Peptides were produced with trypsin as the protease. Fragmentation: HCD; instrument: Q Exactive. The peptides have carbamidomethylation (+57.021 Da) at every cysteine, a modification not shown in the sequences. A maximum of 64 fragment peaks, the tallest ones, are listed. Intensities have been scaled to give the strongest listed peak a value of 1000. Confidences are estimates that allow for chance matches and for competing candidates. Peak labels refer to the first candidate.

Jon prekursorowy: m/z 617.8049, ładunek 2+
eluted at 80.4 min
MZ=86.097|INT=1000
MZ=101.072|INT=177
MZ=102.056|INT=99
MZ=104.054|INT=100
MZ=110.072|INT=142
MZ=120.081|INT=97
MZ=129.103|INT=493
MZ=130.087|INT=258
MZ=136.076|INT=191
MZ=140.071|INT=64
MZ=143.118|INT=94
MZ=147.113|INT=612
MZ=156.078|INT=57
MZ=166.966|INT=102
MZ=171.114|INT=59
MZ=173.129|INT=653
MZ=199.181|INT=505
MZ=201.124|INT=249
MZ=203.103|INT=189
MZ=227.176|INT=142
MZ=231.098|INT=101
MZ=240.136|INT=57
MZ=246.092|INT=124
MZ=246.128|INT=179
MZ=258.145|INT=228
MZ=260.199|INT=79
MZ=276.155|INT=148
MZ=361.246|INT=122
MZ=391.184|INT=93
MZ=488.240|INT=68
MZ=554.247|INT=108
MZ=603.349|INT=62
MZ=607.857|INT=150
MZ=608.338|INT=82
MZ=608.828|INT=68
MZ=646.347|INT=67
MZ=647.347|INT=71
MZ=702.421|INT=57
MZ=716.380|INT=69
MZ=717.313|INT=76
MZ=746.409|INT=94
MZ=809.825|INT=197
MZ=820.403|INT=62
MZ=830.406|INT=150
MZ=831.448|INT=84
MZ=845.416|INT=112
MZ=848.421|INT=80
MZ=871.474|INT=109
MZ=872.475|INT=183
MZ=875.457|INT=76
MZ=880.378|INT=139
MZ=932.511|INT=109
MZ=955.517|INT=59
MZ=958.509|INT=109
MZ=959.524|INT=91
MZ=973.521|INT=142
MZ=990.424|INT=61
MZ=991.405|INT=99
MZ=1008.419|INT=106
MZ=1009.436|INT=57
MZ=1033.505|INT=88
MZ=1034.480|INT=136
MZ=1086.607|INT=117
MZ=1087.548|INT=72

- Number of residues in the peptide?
  The peptide is 9 residues long.

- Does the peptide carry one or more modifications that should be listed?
  None to report.

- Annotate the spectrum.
  147.113 [y1 +K] | 276.155 [y2 +E] | 391.184 [y3 +D] | 554.247 [y4 +Y] | 717.313 [y5 +Y] | 880.378 [y6 +Y] | 227.176 [b2 +LI] | 129.103 [y1-H2O] | 130.087 [y1-NH3] | 258.145 [y2-H2O] | 990.424 [y7-H2O] | 991.405 [y7-NH3] | 199.181 [a2] | 86.097 [imm L/I] | 101.072 [imm Q] | 102.056 [imm E] | 136.076 [imm Y]

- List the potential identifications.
  LIQYYYDEK
Conf.: 99%

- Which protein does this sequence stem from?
  Apolipoprotein F (Apof, Q91V80), residues 246 to 254.